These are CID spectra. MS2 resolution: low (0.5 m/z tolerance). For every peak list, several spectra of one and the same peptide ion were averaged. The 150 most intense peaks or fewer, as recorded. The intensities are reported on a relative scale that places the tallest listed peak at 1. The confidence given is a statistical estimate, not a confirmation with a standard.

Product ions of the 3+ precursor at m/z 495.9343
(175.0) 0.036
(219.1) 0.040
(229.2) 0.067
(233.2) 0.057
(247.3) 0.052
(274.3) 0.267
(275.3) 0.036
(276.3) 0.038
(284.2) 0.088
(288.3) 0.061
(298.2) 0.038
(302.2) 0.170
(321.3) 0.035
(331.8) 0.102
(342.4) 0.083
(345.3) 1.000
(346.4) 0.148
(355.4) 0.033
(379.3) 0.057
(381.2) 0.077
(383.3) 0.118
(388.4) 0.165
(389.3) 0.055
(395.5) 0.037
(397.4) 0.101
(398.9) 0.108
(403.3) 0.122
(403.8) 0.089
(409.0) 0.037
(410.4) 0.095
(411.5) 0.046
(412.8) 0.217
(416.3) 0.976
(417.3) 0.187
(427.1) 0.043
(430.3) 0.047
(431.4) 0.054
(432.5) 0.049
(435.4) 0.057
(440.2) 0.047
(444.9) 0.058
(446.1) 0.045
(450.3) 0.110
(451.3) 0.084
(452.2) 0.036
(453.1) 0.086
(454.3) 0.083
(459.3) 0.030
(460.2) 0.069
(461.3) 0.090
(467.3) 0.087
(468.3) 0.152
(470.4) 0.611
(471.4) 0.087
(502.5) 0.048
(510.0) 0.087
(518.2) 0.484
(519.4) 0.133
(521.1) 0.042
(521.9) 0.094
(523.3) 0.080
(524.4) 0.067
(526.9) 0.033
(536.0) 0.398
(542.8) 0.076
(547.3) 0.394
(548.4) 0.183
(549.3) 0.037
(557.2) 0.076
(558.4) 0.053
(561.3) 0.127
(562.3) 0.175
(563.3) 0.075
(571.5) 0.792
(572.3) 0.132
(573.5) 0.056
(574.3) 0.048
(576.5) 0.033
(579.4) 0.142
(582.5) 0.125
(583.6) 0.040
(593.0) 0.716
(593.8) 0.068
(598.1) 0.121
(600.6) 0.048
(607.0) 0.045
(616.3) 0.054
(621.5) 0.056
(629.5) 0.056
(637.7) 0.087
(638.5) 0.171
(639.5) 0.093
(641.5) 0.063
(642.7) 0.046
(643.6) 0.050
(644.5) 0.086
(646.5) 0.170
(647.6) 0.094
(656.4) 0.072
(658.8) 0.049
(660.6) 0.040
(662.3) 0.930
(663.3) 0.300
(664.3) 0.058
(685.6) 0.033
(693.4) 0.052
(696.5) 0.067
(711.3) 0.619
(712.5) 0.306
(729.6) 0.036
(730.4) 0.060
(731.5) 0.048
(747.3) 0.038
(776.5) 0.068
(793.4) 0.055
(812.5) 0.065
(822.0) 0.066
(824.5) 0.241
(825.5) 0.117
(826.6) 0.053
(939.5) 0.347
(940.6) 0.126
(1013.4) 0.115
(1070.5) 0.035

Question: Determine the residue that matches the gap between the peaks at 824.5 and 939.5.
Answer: The gap is 115.0, which matches aspartate (D), residue mass 115.0.

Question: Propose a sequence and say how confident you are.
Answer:
1) DWKPALLDMAGLR (confidence 0.99)

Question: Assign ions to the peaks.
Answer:
y3: 345.3
y4: 416.3
y6: 662.3
b10++: 571.5
y11++: 593.0
b6: 711.3
b8++: 470.4
b9++: 536.0
y5: 547.3
b8: 939.5
y6 M+1: 663.3
y5++: 274.3
b7: 824.5
b7++: 412.8
y4 M+1: 417.3
y5 M+1: 548.4
b10-H2O++: 562.3
b2: 302.2
y7++: 388.4
b8 M+1: 940.6
b7 M+1: 825.5
y6++: 331.8
b8-H2O++: 461.3
b7-H2O++: 403.8
b2-H2O: 284.2
b12++: 656.4
y2: 288.3
y8++: 444.9
b6-H2O: 693.4
b3: 430.3
b9: 1070.5

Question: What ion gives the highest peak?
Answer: The annotation at m/z 345.3 is y3, which stands for the last 3 residues (GLR), charge 1+.

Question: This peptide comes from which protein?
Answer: Autoinducer-2 kinase (lsrK, P77432), residues 202 to 214.

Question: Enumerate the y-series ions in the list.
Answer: y2, y3, y4, y5, y6, y7, y8 and y11.

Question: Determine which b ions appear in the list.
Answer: b2, b3, b6, b7, b8, b9, b10 and b12.